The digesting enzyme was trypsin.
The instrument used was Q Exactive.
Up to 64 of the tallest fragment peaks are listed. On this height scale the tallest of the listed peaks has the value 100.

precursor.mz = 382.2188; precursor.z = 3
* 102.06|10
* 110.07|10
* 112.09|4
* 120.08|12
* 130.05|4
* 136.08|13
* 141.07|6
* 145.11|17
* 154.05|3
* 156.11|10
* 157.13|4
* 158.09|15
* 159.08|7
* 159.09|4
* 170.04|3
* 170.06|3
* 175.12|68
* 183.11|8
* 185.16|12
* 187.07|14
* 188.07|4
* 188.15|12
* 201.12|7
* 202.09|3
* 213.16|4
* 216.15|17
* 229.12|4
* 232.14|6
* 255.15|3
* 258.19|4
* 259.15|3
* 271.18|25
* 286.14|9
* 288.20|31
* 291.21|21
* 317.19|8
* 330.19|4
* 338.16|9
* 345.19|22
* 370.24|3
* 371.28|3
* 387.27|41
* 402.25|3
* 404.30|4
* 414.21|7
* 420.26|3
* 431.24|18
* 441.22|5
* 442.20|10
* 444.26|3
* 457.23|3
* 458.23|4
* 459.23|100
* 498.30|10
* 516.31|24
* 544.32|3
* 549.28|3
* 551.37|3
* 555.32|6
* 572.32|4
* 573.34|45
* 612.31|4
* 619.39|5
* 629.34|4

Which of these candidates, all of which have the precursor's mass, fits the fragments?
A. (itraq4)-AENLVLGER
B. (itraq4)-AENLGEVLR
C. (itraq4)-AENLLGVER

The answer is B, (itraq4)-AENLGEVLR. Count the b and y ions that match: 6 for A, 10 for B and 6 for C.

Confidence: confident, 99%
Annotation: 102.06 = imm(E), 112.09 = imm(R-NH3), 145.11 = tag ion, 158.09 = y1-NH3, 159.08 = internal GE-CO, 175.12 = y1, 185.16 = internal VL-CO, 187.07 = internal GE, 188.15 = a1, 201.12 = internal EV-CO, 213.16 = internal VL, 216.15 = b1, 229.12 = internal EV, 271.18 = y2-NH3, 286.14 = internal GEV, 288.20 = y2, 317.19 = a2, 345.19 = b2, 370.24 = y3-NH3, 387.27 = y3, 431.24 = a3, 441.22 = b3-H2O, 442.20 = b3-NH3, 459.23 = b3, 498.30 = y4-H2O, 516.31 = y4, 544.32 = a4, 555.32 = y5-H2O, 572.32 = b4, 573.34 = y5, 612.31 = b5-NH3, 629.34 = b5